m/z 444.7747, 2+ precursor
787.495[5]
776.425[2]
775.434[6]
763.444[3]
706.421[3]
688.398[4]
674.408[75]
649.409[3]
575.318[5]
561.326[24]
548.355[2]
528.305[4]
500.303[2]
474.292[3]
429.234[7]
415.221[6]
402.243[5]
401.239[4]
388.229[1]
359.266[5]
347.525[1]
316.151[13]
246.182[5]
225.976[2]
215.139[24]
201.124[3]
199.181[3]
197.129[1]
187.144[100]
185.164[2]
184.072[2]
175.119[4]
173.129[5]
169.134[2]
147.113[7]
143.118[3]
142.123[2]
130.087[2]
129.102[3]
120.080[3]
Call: TLISDLVK
Conf.: confident, 99%
Modifications: none
Elemental formula: C40H73N9O13
Calculated mass: 887.5328 Da
Mass error: +2.3 ppm
Matched intensity: 81%
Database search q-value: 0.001
Residues the ladder does not order: none
Annotation:
147.113: y1+
246.182: y2+
359.266: y3+
474.292: y4+
561.326: y5+
674.408: y6+
787.495: y7+
215.139: b2+
129.102: y1-H2O+
130.087: y1-NH3+
197.129: b2-H2O+
187.144: a2+
173.129: int. IS-CO
201.124: int. IS
316.151: int. ISD
415.221: int. SDLV
429.234: int. LISD

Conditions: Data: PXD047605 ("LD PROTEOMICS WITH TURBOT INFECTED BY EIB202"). The sample was obtained from Scophthalmus maximus. The sample: material: liver lipid droplets; time: 48 hours post-injection; treatment: PBS injection (control). The protease used was trypsin. Fragmentation by HCD; spectra measured on Q Exactive HF.